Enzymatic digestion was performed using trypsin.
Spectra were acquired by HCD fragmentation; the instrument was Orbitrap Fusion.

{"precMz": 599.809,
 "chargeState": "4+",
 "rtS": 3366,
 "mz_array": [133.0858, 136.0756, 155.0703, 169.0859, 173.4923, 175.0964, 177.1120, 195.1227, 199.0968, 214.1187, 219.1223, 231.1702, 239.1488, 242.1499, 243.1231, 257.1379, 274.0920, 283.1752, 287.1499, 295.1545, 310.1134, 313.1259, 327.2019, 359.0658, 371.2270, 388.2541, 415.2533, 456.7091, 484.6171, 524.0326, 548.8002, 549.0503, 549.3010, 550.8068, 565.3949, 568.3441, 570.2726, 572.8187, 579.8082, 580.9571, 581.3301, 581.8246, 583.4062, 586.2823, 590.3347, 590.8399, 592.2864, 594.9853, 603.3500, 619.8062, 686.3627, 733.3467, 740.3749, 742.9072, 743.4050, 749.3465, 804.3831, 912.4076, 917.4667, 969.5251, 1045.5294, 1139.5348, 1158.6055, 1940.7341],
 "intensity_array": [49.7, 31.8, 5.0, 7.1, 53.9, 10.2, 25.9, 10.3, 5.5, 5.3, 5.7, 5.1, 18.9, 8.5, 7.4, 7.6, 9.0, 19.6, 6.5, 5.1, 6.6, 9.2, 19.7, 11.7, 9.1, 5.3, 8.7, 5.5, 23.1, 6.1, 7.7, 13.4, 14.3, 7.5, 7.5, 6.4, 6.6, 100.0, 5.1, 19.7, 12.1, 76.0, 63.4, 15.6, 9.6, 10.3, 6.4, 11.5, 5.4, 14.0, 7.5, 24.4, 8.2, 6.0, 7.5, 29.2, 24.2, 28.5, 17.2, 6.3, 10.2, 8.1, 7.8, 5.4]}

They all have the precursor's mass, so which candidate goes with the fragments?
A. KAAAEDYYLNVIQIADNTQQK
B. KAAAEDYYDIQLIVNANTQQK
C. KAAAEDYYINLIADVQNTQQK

Candidate A: KAAAEDYYLNVIQIADNTQQK. How many b and y ions match? 16 for A, 5 for B and 8 for C.

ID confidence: high, 99%
Fragment annotation: 136.0756 (immonium Y), 214.1187 (internal AAA), 327.2019 (internal LNV), 456.7091 (b8^2), 570.2726 (b10^2), 579.8082 (y10^2), 586.2823 (b6), 619.8062 (b11^2), 686.3627 (y12^2), 733.3467 (y6), 740.3749 (b13^2), 742.9072 (y13^2), 743.4050 (y13^2 isotope), 749.3465 (b7), 804.3831 (y7), 912.4076 (b8), 917.4667 (y8), 1045.5294 (y9), 1139.5348 (b10), 1158.6055 (y10)